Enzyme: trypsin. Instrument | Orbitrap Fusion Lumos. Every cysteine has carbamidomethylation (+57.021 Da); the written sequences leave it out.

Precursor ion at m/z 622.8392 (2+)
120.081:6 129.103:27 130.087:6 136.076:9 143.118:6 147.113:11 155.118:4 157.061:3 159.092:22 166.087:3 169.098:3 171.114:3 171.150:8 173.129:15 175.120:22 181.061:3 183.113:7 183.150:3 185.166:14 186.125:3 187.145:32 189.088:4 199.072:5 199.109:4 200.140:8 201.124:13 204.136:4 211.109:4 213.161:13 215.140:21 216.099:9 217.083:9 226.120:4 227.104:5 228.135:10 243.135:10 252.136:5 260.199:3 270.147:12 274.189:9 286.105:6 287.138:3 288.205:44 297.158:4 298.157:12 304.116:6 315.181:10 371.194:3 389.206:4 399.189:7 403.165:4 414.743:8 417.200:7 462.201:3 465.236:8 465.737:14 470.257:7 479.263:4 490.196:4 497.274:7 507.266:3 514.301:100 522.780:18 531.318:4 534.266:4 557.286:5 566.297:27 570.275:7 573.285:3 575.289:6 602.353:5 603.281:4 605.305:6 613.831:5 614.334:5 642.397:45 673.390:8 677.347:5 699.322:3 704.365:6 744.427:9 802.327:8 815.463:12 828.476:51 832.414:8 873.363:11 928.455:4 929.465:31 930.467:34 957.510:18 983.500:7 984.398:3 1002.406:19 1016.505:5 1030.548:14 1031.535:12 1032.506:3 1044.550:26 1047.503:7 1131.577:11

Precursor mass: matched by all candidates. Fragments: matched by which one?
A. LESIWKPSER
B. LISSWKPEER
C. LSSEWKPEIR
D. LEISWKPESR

C, that is, LSSEWKPEIR.

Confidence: secure
Fragment matches:
159.092: immonium W
173.129: a2
175.120: y1
183.113: b2-H2O
189.088: int(SE-CO)
199.072: int(SE-H2O)
199.109: int(PE-CO)
201.124: b2
215.140: int(EI-CO)
217.083: int(SE)
227.104: int(PE)
243.135: int(EI)
270.147: b3-H2O
286.105: int(SSE-H2O)
288.205: y2
304.116: int(SSE)
315.181: int(WK)
389.206: a4
399.189: b4-H2O
403.165: int(SEW)
414.743: y6 2+
417.200: b4
470.257: y7-H2O 2+
479.263: y7 2+
490.196: int(SSEW)
497.274: y4-NH3
514.301: y4
522.780: y8 2+
557.286: y9-H2O 2+
566.297: y9 2+
575.289: a5
603.281: b5
613.831: parent-H2O 2+
614.334: parent-H2O 2+ M+1
642.397: y5
828.476: y6
1044.550: y8
1131.577: y9